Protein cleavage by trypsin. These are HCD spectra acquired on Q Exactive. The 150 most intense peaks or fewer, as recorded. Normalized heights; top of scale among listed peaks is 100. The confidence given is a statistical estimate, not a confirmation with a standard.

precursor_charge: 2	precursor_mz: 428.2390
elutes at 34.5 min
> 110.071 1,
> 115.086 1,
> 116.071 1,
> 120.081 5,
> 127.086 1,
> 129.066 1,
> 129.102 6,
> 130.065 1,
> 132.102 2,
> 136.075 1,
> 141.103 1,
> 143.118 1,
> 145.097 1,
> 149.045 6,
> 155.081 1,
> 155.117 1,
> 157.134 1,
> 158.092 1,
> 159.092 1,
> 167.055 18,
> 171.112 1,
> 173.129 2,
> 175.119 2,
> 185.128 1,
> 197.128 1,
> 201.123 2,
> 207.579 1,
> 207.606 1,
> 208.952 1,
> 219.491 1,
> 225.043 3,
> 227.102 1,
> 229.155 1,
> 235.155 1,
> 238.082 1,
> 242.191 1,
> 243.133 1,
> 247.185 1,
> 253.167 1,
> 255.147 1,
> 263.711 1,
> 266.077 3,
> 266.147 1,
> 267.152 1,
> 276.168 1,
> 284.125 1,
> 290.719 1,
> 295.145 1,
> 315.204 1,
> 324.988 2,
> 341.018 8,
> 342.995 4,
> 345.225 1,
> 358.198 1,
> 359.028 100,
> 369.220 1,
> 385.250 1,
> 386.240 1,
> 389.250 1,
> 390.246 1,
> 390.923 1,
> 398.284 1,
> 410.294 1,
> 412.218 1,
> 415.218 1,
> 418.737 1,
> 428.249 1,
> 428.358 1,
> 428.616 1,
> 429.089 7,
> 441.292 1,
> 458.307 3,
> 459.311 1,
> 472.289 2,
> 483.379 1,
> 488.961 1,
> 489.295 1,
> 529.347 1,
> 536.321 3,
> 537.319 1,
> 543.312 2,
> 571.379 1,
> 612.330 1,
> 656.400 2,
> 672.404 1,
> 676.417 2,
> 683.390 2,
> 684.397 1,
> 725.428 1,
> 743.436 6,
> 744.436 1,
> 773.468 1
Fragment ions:
120.081 F immonium
145.097 a2
155.081 b2-H2O
158.092 y1-NH3
175.119 y1
276.168 y2
389.250 y3
536.321 y4
537.319 y4 isotope
683.390 y5
684.397 y5 isotope
Suggested sequence: ATFFITR
Estimated confidence: high
Mods: none; Formula: C41H62N10O10; Theoretical neutral mass: 854.4650 Da; Intensity explained: 7%; Observed mass: 854.463 Da